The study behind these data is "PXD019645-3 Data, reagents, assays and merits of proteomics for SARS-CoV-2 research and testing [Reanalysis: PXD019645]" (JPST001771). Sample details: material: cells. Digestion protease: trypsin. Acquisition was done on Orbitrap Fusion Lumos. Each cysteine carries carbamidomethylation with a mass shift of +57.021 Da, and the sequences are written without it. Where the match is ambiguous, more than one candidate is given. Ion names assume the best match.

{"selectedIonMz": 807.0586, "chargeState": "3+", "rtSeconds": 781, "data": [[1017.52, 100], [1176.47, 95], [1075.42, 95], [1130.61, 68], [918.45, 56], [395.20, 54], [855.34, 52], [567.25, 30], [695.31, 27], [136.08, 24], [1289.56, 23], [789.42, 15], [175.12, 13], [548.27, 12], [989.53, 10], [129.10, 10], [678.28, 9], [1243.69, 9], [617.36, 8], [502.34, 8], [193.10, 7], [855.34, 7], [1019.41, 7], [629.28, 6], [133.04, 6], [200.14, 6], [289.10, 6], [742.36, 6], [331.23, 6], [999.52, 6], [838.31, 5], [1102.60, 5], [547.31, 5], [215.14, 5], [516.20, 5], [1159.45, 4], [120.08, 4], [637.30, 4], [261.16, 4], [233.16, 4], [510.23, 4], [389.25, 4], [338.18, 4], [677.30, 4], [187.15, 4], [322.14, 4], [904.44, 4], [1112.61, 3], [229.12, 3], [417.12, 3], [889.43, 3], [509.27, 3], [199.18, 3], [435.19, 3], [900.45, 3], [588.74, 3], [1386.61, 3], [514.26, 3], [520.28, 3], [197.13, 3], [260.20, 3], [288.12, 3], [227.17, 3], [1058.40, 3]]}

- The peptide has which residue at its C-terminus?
  Arginine [R].

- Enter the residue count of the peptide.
  The peptide is 21 residues long.

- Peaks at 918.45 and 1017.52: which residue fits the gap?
  Between the peaks lies a gap of 99.07, matching valine (V), for which the residue mass is 99.07.

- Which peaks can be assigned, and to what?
  immonium F at 120.08, immonium C(cam) at 133.04, immonium Y at 136.08, y(1) at 175.12, int(IT-CO) at 187.15, int(IT-H2O) at 197.13, int(LL-CO) at 199.18, int(IT) at 215.14, int(LL) at 227.17, int(LD) at 229.12, int(FL-CO) at 233.16, int(FL) at 261.16, int(CQ) at 289.10, int(TGY) at 322.14, y(2) at 338.18, b(3) at 389.25, y(3) at 395.20, int(DGDE) at 417.12, b(4) at 502.34, b(9)^2 at 509.27, y(4) at 510.23, y(5) at 567.25, y(10)^2 at 588.74, b(5) at 617.36, y(6)-H2O at 677.30, y(6)-NH3 at 678.28, y(6) at 695.31, y(13)-H2O^2 at 742.36, b(7) at 789.42, y(7)-NH3 at 838.31, y(7) at 855.34, b(8)-H2O at 900.45, b(8) at 918.45, a(9) at 989.53, b(9)-H2O at 999.52, b(9) at 1017.52, y(9)-NH3 at 1058.40, y(9) at 1075.42, b(10)-H2O at 1112.61, b(10) at 1130.61, y(10)-NH3 at 1159.45, y(10) at 1176.47, b(11) at 1243.69, y(11) at 1289.56

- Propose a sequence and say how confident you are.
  {"KFLLDGDEVIITGYCQGDGYR": "high, 99%"}

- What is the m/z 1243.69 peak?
  m/z 1243.69 is labelled b(11), which refers to the first 11 residues (KFLLDGDEVII), charge 1+.

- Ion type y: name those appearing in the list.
  y1, y2, y3, y4, y5, y6, y7, y9, y10 and y11.